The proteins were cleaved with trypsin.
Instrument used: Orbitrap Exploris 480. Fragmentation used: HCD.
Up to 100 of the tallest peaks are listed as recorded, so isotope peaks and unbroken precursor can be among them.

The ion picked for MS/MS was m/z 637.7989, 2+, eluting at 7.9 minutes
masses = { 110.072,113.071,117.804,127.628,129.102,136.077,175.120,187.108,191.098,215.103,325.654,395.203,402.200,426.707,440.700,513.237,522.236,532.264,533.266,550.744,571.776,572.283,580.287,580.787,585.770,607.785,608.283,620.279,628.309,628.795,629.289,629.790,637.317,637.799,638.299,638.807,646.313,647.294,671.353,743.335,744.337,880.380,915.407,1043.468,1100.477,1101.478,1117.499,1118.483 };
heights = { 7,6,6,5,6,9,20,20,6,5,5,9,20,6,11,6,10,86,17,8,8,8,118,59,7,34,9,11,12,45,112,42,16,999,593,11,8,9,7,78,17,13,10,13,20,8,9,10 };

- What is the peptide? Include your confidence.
  DVQERDHYGR
Reliability: 99%

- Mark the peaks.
  637.799 precursor(2+) | 638.299 precursor(2+)+i | 580.287 y9(2+) | 629.289 precursor-NH3(2+) | 532.264 y4 | 743.335 b6 | 580.787 y9(2+)+i | 628.795 precursor-H2O(2+) | 629.790 precursor-NH3(2+)+i | 175.120 y1 | 1100.477 b9 | 187.108 a2 | 402.200 y6(2+) | 744.337 b6+i | 533.266 y4+i | 1043.468 b8 | 628.309 b5 | 440.700 b7(2+) | 638.807 precursor(2+)+2i | 522.236 b8(2+) | 915.407 y7-NH3 | 647.294 y5 | 395.203 y3 | 136.077 imm(Y) | 1101.478 b9+i | 572.283 y9-NH3(2+)+i | 550.744 b9(2+) | 571.776 y9-NH3(2+) | 110.072 imm(H) | 215.103 b2

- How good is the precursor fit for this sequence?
  The calculated m/z equals 637.7973; accordingly, the error equals +2.6 ppm.